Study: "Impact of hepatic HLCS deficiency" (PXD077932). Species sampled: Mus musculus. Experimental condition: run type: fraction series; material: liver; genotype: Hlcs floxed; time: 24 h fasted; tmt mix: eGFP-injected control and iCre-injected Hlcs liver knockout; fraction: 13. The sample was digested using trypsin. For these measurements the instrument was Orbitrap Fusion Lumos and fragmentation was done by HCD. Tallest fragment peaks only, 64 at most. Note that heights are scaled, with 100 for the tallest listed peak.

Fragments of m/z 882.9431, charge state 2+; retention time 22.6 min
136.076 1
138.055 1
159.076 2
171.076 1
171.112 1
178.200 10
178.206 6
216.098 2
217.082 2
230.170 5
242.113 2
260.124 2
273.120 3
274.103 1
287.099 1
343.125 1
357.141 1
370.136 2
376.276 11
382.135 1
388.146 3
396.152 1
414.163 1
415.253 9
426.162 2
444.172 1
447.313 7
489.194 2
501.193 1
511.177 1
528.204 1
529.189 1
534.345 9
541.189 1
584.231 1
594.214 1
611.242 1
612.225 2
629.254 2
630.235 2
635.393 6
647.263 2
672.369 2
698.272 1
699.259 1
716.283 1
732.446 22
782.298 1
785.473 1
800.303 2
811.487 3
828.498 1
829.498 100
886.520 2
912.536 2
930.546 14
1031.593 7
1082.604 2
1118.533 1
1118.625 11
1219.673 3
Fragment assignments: y1 +K[TMT6plex] (376.276); y2 +A (447.313); y3 +S (534.345); y4 +T (635.393); y5 +P (732.446); y6 +P (829.498); y7 +T (930.546); y8 +T (1031.593); y9 +S (1118.625); y10 +T (1219.673); b2 +SA (159.076); b3 +T (260.124); b7 (647.263); y6-H2O (811.487); y7-H2O (912.536); b3-H2O (242.113); b4-H2O (357.141); b5-H2O (414.163); b6-H2O (528.204); b6-NH3 (529.189); b7-H2O (629.254); b7-NH3 (630.235); b8-H2O (716.283); internal-NT (216.098); internal-TD (217.082); internal-GNT (273.120); internal-TDG (274.103); internal-DGN (287.099); internal-TDGN (388.146); cleaved tag (230.170)
Match: SATDGNTSTTPPTSAK[TMT6plex] - firm, 99%
PTMs: a TMT 6/10/11-plex tag on K16; Elemental formula: C69[13C]4H122N19[15N]O30; Precursor error: -1.3 ppm; Share of listed intensity explained: 78%; Bond coverage: 12 of 15; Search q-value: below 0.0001; Stretches of unproven order: S1-A2, D4-N6